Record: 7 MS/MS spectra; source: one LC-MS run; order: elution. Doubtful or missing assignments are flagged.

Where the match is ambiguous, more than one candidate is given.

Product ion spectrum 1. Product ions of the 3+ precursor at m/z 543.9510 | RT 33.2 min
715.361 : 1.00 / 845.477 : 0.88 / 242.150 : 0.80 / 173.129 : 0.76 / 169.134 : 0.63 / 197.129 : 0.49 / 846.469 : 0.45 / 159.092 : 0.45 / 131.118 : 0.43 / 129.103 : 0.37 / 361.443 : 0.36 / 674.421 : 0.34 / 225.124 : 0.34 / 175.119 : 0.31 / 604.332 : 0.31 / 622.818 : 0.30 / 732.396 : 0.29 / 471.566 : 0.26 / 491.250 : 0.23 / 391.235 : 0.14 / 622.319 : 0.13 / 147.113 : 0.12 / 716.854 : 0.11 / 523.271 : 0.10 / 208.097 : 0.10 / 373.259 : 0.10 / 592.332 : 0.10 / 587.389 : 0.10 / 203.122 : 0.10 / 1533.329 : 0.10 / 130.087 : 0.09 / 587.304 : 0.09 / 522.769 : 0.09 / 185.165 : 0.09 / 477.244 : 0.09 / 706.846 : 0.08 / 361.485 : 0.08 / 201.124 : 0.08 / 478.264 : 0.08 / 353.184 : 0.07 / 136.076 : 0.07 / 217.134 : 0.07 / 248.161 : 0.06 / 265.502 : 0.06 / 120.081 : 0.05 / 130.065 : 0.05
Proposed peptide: TVWAQHLSDNFRR
Chance of being right: 0.90
Calculated monoisotopic mass: 1628.8172 Da; Precursor error: +8.6 ppm; Precursor neutral mass: 1628.831 Da; Order not fixed by the main ion series: T1-V2, A4-Q5, H6-D9, N10-R12
Interpreted peaks: 715.361 [y11++] | 173.129 [a2] | 159.092 [Imm-W] | 175.119 [y1] | 622.319 [y10++] | 523.271 [y8++ M+1] | 592.332 [y4] | 522.769 [y8++] | 477.244 [y11+++] | 706.846 [y11-NH3++] | 201.124 [b2] | 120.081 [Imm-F]

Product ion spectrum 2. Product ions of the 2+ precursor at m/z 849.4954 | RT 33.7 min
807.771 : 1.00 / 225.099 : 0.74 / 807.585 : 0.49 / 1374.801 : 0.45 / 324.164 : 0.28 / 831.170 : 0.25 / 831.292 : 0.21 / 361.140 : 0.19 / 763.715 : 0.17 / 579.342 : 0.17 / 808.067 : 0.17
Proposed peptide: SHVFSIIARPDSLKK
Chance of being right: 0.60
Precursor neutral mass: 1696.976 Da
Interpreted peaks: 225.099 [b2] | 1374.801 [y12] | 324.164 [b3]

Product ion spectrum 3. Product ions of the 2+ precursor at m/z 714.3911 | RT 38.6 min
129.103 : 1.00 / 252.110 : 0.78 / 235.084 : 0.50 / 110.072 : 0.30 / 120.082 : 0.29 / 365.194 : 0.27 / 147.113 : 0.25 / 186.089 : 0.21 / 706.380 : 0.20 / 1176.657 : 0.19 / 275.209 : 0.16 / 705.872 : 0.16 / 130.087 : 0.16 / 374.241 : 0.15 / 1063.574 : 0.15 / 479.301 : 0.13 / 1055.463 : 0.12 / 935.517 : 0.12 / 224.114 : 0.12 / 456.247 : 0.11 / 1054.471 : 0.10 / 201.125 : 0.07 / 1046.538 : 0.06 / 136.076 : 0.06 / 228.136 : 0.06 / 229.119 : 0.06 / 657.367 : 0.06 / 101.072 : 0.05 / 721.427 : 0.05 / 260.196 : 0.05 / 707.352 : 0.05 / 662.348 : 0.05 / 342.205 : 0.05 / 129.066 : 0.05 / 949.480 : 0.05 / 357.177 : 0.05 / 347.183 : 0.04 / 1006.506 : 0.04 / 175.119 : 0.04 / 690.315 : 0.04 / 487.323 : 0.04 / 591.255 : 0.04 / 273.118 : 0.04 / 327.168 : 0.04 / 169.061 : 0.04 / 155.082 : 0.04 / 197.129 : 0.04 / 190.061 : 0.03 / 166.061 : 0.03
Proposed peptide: NHLQDVLEGFKK
Chance of being right: 0.99
Calculated monoisotopic mass: 1426.7569 Da; Precursor error: +7.5 ppm; Precursor neutral mass: 1426.768 Da; Order not fixed by the main ion series: D5-V6, L7-E8
Interpreted peaks: 129.103 [y1-H2O] | 252.110 [b2] | 235.084 [b2-NH3] | 110.072 [Imm-H] | 120.082 [Imm-F] | 365.194 [b3] | 147.113 [y1] | 706.380 [precursor-NH3++ M+1] | 1176.657 [y10] | 275.209 [y2] | 705.872 [precursor-NH3++] | 130.087 [y1-NH3] | 1063.574 [y9] | 479.301 [y4] | 935.517 [y8] | 224.114 [a2] | 456.247 [internal LQDV] | 1046.538 [y9-NH3] | 657.367 [y11++] | 101.072 [Imm-Q] | 721.427 [y6] | 707.352 [b6] | 342.205 [internal VLE] | 949.480 [b8] | 357.177 [internal LQD] | 347.183 [b3-H2O] | 1006.506 [b9] | 690.315 [b6-NH3] | 591.255 [b5-NH3]

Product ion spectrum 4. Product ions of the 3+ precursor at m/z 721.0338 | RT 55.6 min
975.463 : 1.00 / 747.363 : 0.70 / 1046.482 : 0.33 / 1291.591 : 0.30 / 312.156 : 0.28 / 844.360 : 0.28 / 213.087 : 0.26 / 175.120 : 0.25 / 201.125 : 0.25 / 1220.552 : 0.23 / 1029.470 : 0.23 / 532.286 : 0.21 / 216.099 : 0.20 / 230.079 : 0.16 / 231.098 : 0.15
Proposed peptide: ETVLSQLVASSANNSQDLER
Chance of being right: 0.90
Calculated monoisotopic mass: 2160.0659 Da; Precursor error: +6.3 ppm; Precursor neutral mass: 2160.080 Da; Order not fixed by the main ion series: E1-T2, V3-V8, A12-N14, S15-E19
Interpreted peaks: 747.363 [y6] | 1046.482 [y9] | 1291.591 [y12] | 312.156 [b3-H2O] | 213.087 [b2-H2O] | 175.120 [y1] | 201.125 [internal TV] | 1220.552 [y11] | 1029.470 [y9-NH3] | 216.099 [internal SQ] | 231.098 [b2]

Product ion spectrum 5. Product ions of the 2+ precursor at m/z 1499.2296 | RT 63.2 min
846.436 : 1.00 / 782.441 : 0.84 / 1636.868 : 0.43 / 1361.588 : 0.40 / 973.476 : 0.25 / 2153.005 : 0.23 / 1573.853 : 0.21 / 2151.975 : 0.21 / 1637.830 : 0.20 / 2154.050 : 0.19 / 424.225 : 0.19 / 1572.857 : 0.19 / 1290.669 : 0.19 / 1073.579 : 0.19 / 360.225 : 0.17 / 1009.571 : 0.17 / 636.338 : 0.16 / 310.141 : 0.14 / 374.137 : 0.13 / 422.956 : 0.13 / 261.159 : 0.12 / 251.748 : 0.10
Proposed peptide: LFYYEKEGDSEPYGFVNLPEM[Oxidation]INVK
Chance of being right: 0.90
Calculated monoisotopic mass: 2996.4154 Da; Precursor error: +9.8 ppm; Precursor neutral mass: 2996.445 Da; Order not fixed by the main ion series: L1-F2, Y4-E7, G8-E11, P12-V16, N17-L18, P19-I22, N23-K25
Interpreted peaks: 846.436 [y7] | 782.441 [y7-CH4SO] | 1636.868 [y14] | 1361.588 [b11] | 973.476 [b7] | 2151.975 [b18] | 424.225 [b3] | 1073.579 [y9] | 360.225 [y3] | 1009.571 [y9-CH4SO] | 374.137 [internal PEM[Oxidation]] | 261.159 [b2]

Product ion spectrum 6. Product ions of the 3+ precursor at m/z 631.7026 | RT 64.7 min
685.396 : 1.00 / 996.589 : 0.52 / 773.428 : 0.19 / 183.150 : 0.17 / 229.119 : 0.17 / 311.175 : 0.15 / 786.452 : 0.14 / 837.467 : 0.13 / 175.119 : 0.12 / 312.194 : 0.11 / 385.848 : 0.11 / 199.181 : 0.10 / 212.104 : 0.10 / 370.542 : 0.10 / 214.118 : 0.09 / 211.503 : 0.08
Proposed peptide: LLNVNELTPLTPNVISR
Chance of being right: 0.90
Calculated monoisotopic mass: 1892.0731 Da; Precursor error: +6.8 ppm; Precursor neutral mass: 1892.086 Da; Order not fixed by the main ion series: L1-T8, P9-L10, P12-S16
Interpreted peaks: 685.396 [y6] | 996.589 [y9] | 786.452 [y7] | 175.119 [y1] | 312.194 [internal LTP] | 199.181 [a2] | 212.104 [internal PN] | 214.118 [internal NV]

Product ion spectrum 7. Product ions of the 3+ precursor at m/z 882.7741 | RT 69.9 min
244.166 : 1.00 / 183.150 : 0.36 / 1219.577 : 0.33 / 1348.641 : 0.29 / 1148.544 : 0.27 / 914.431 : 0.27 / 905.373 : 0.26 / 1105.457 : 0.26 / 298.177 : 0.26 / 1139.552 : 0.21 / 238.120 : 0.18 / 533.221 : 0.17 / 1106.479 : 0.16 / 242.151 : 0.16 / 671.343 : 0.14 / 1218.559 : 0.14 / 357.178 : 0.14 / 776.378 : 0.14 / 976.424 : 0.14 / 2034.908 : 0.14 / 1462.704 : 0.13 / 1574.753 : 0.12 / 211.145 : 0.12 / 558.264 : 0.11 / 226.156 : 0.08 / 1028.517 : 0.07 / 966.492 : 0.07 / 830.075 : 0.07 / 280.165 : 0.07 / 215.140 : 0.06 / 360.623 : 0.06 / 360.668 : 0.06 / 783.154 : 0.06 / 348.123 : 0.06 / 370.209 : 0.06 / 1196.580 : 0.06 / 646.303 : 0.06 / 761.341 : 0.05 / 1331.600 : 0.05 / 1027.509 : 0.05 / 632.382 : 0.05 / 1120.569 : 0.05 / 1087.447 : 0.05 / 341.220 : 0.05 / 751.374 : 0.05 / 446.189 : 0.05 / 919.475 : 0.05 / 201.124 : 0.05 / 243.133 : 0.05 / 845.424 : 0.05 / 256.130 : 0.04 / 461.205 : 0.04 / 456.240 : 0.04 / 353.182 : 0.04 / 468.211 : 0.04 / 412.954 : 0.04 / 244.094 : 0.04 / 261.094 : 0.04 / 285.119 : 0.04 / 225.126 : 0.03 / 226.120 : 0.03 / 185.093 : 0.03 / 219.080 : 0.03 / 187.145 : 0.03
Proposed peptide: ASPISMELQDLIEAGSDISSKDDPK
Chance of being right: 0.90
Calculated monoisotopic mass: 2645.2742 Da; Precursor error: +9.9 ppm; Precursor neutral mass: 2645.300 Da; Order not fixed by the main ion series: A1-S2, M6-Q9, D10-I12, G15-I18, S19-D23, P24-K25
Interpreted peaks: 244.166 [y2] | 1219.577 [y12] | 1348.641 [y13] | 1148.544 [y11] | 298.177 [internal SPI] | 1139.552 [y21++] | 238.120 [b3-H2O] | 671.343 [y6-H2O] | 357.178 [internal LQD] | 776.378 [y7] | 558.264 [internal PISME] | 226.156 [y2-H2O] | 830.075 [y23+++] | 280.165 [internal SPI-H2O] | 348.123 [internal SME] | 1331.600 [y13-NH3] | 446.189 [internal SKDD] | 845.424 [y16++] | 256.130 [b3] | 461.205 [internal ISME] | 456.240 [b5]

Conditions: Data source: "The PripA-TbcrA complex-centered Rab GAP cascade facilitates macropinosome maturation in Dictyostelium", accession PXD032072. The sample originates from Dictyostelium discoideum. The protease used was trypsin. Mass spectrometer: Q Exactive. Fragmentation method: HCD.